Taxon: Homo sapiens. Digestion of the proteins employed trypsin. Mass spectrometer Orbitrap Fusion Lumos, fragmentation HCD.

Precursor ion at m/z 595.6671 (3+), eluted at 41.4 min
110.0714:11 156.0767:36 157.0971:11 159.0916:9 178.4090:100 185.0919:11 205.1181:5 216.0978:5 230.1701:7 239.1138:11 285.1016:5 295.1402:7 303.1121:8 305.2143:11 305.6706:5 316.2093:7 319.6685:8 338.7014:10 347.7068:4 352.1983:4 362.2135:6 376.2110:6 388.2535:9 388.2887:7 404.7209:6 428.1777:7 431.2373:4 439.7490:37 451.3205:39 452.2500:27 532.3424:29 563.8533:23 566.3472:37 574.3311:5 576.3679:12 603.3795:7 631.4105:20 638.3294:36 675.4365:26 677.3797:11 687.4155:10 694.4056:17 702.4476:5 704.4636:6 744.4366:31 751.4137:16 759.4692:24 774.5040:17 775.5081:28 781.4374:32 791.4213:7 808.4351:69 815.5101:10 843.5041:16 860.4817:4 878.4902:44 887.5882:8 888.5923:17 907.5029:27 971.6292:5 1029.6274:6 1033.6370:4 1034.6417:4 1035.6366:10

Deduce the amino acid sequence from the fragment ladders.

A neutral mass of 1783.979 Da follows from the precursor at m/z 595.6671 with charge 3+.

y series | from C-terminus | start H2O + H+ (19.018):
y1 451.3205: +432.3027 = K(+304.21)
y2 566.3472: +115.0267 = D
y3 694.4056: +128.0584 = Q
y4 781.4374: +87.0318 = S
y5 878.4902: +97.0528 = P
Delta (MH+ - last y): 906.50 = a gap that this step does not resolve

b ladder (N-terminus first), start = proton (1.007):
b1 452.2500: +451.2427 = M(+15.99) with the terminal +304.21
b2 638.3294: +186.0794 = W
b3 751.4137: +113.0843 = L/I
b4 808.4351: +57.0214 = G
b5 907.5029: +99.0678 = V

The matched peptide is (tmtpro)-M(ox)WLGVPSQDK(tmtpro), calculated mass 1783.979 Da. Note that the steps do not separate L from I.

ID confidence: high, 99%
Peak annotations:
451.3205  y_1
566.3472  y_2
694.4056  y_3
347.7068  y_3^2+
781.4374  y_4
878.4902  y_5
439.7490  y_5^2+
574.3311  y_8^2+
452.2500  b_1
638.3294  b_2
751.4137  b_3
808.4351  b_4
907.5029  b_5
677.3797  y_3-17
338.7014  y_3-18^2+
860.4817  y_5-18
431.2373  y_5-17^2+
687.4155  b_3-64
744.4366  b_4-64
843.5041  b_5-64
157.0971  int GV
185.0919  int PS
216.0978  int SQ
428.1777  int PSQD
159.0916  immonium W
305.2143  whole tag